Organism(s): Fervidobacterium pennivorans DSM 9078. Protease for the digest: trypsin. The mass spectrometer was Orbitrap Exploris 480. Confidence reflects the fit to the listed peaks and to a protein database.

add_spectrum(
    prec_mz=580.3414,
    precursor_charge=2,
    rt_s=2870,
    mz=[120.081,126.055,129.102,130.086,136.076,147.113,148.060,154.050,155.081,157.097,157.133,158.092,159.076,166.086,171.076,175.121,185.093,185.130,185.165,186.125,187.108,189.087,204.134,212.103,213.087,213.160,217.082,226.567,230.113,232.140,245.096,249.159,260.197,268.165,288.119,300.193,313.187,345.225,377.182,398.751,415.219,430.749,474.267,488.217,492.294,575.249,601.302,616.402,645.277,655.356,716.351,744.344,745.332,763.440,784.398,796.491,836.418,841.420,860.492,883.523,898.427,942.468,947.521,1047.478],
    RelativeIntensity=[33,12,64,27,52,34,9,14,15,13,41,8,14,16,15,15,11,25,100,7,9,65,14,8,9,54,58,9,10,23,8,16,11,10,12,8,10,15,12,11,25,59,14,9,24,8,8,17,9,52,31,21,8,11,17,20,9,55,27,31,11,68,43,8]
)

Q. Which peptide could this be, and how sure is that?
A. IVSPM(ox)SGVILK
Estimated confidence: 99%

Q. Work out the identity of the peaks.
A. 185.17 is a2 | 129.10 is y1-18 | 430.75 is y8(2+) | 213.16 is b2 | 947.52 is y9 | 147.11 is y1 | 883.52 is y9-64 | 130.09 is y1-17 | 860.49 is y8 | 796.49 is y8-64 | 616.40 is y6 | 474.27 is y9(2+) | 763.44 is y7 | 398.75 is y8-64(2+) | 260.20 is y2 | 488.22 is internal-PM(ox)SGV | 300.19 is b3 | 601.30 is internal-PM(ox)SGVI